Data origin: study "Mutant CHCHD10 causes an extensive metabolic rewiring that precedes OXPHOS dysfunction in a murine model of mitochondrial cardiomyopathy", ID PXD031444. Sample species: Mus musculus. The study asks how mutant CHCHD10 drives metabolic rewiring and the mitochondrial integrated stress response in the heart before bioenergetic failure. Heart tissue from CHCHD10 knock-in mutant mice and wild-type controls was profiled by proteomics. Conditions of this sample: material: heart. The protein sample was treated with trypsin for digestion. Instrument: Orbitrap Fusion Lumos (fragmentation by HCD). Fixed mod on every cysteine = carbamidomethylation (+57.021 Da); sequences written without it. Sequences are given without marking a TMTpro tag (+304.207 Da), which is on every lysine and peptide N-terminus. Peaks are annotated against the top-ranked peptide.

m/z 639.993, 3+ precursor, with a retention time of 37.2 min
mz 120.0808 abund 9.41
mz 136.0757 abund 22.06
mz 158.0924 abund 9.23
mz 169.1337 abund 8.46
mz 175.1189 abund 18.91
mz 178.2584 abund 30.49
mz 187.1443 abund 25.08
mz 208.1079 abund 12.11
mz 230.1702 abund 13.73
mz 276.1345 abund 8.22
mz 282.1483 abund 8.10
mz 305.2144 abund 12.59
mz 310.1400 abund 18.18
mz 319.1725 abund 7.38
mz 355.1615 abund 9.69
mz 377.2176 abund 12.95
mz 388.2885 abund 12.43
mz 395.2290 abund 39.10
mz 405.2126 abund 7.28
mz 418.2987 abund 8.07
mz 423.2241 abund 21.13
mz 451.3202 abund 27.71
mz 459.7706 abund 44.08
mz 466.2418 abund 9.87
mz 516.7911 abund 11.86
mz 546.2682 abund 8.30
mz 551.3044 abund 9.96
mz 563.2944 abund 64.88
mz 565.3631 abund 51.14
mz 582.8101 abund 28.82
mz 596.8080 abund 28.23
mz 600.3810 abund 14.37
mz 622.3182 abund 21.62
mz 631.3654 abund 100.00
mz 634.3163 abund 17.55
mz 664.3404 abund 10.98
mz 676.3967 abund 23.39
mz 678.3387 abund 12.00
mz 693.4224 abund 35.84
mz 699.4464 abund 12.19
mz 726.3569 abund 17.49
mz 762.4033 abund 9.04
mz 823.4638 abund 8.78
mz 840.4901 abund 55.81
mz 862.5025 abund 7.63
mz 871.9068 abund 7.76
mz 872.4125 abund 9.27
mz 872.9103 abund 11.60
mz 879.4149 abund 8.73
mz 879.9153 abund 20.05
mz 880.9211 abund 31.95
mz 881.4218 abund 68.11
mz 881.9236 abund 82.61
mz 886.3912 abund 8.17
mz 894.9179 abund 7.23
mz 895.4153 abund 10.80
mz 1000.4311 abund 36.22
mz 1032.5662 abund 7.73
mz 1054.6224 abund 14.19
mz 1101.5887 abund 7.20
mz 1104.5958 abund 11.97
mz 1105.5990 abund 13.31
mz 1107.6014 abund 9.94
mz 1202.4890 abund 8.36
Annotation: y1 +R = 175.12, y3 +SG = 319.17, y4 +F = 466.24, y5 +P = 563.29, y5++ = 282.15, y6 +Y = 726.36, y7 +C = 886.39, y8 +N = 1000.43, y10 +SD = 1202.49, b6++ = 459.77, b7 +N = 1032.57, b7++ = 516.79, b8++ +C = 596.81, b9++ +Y = 678.34, y1-NH3 = 158.09, y5-NH3 = 546.27, b3-NH3 = 600.38, b4-NH3 = 699.45, precursor-NH3+++ = 634.32, imm(F) = 120.08, imm(Y) = 136.08, whole tag = 305.21
Sequences that fit: {"RGVVSDNCYPFSGR": "very high"}
Monoisotopic mass: 1916.9488 Da | Cleavages seen: 8 of 13 | Protein: Tubulointerstitial nephritis antigen-like (Tinagl1, Q99JR5) | Residues: 284-297 | Measured neutral mass: 1916.957 Da